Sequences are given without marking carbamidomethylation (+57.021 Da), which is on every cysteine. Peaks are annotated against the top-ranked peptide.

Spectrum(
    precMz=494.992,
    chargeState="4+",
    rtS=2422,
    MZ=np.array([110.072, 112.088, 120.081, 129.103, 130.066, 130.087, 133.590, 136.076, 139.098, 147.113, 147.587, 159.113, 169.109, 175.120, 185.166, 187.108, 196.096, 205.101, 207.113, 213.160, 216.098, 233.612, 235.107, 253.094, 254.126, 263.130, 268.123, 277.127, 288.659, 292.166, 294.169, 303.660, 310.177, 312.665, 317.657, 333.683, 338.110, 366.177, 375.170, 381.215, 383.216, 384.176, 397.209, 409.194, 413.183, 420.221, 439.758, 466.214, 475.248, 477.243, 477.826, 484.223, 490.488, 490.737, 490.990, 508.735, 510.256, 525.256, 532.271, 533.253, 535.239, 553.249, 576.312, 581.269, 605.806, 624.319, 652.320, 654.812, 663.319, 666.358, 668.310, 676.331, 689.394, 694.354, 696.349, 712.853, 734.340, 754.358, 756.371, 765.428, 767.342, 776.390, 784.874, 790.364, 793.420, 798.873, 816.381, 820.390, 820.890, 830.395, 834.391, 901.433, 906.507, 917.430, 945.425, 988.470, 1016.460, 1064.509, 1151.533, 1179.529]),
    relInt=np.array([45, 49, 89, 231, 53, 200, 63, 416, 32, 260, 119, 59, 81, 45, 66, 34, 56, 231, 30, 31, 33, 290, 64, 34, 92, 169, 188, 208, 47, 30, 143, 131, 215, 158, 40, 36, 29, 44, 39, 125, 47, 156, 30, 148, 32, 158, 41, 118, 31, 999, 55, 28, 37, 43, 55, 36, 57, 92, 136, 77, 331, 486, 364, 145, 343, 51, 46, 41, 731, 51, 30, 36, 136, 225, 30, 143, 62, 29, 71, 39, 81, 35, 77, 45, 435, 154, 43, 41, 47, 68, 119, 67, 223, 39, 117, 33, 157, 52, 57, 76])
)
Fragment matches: 147.113 -> y1 +K | 310.177 -> y2 +Y | 381.215 -> y3 +A | 510.256 -> y4 +E | 475.248 -> y7++ +RPW | 532.271 -> y8++ +N | 605.806 -> y9++ +F | 663.319 -> y10++ +D | 712.853 -> y11++ +V | 756.371 -> y12++ +S | 784.874 -> y13++ +G | 294.169 -> b2 +RH | 147.587 -> b2++ | 409.194 -> b3 +D | 205.101 -> b3++ | 466.214 -> b4 +G | 233.612 -> b4++ | 553.249 -> b5 +S | 277.127 -> b5++ | 652.320 -> b6 +V | 767.342 -> b7 +D | 384.176 -> b7++ | 798.873 -> b13++ | 834.391 -> b14++ +A | 129.103 -> y1-H2O | 130.087 -> y1-NH3 | 292.166 -> y2-H2O | 654.812 -> y10-NH3++ | 196.096 -> b3-H2O++ | 535.239 -> b5-H2O | 268.123 -> b5-H2O++ | 317.657 -> b6-H2O++ | 375.170 -> b7-H2O++ | 790.364 -> b13-NH3++ | 525.256 -> a5 | 624.319 -> a6 | 490.488 -> precursor-H2O++++ | 490.737 -> precursor-NH3++++ | 159.113 -> internal SV-CO | 187.108 -> internal SV | 207.113 -> internal AY-CO | 235.107 -> internal AY | 253.094 -> internal HD | 413.183 -> internal PWE | 484.223 -> internal PWEA | 110.072 -> imm. H | 112.088 -> imm. R-NH3 | 120.081 -> imm. F | 136.076 -> imm. Y | 490.990 -> precursor-NH3++++ iso1
Possible peptides:
- RHDGSVDFNRPWEAYK	firm, 99%
PTMs: none; Monoisotopic mass: 1975.9289 Da; From protein: Angiopoietin-related protein 4 (ANGPTL4, Q9BY76); Protein's organism: Homo sapiens; Observed mass: 1975.939 Da

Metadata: Species: Homo sapiens. Digestion protease: trypsin. Fragmentation technique: HCD.